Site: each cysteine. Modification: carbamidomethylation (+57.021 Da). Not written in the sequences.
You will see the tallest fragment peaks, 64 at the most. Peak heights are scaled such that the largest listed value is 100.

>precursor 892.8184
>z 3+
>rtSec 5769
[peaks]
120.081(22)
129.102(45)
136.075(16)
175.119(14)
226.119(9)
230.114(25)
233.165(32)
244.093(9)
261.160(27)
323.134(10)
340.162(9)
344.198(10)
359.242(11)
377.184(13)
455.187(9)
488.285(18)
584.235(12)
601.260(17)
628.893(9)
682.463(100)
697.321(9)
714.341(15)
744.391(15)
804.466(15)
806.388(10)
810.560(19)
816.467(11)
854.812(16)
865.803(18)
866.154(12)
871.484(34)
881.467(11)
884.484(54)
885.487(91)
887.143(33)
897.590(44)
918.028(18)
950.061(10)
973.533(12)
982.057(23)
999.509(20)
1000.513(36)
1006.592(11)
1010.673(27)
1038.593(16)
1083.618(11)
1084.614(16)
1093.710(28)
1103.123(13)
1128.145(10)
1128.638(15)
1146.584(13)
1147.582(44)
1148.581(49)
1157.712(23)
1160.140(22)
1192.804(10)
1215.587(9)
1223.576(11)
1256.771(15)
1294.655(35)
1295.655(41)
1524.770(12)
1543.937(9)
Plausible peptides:
  DNKNEIQNLSTYVM(ox)LSKPILALR, 0.99
Formula: C117H198N32O37S
Theoretical neutral mass: 2675.4316 Da
Mass error: +0.6 ppm
Intensity explained: 44%
Bonds covered: 15 of 22
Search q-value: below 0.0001
Source protein: Protein NEOXANTHIN-DEFICIENT 1 (KIW84_010045, A0A9D5BB09)
Precursor neutral mass: 2675.433 Da
Residues the ladder does not order: D1-N2, N8-L9, S10-Y12, P18-L20, A21-L22
Assignments: {"136.08": "imm Y", "175.12": "y_1", "340.16": "b_3-H2O", "359.24": "y_3", "455.19": "b_4-NH3", "584.24": "b_5-NH3", "601.26": "b_5", "628.89": "y_11++", "682.46": "y_6", "697.32": "b_6-NH3", "714.34": "b_6", "804.47": "y_14++", "810.56": "y_7", "816.47": "y_21+++", "871.48": "parent-CH4SO+++", "887.14": "parent-NH3+++", "897.59": "y_8", "918.03": "y_16++", "950.06": "y_17-CH4SO++", "973.53": "y_17-NH3++", "982.06": "y_17++", "1010.67": "y_9", "1038.59": "y_18++", "1093.71": "y_10-CH4SO", "1103.12": "y_19++", "1128.15": "y_20-CH4SO++", "1128.64": "y_20-CH4SO++ 13C", "1157.71": "y_10", "1160.14": "y_20++", "1256.77": "y_11"}
Probable co-eluting peptide: IFTQFFDPEGIAAAQK, 2+, precursor 891.96. Ions: b_2 261.16, y_5 488.29, y_9 884.48, y_10 999.51, y_11 1146.58

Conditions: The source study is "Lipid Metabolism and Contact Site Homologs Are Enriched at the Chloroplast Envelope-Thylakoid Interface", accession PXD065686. Sample organism: Lathyrus oleraceus. The sample: material: chloroplast membrane fraction; extract: sucrose gradient membrane fraction, in-gel tryptic digest. Proteolytic enzyme: trypsin. Instrument of acquisition: Orbitrap Eclipse.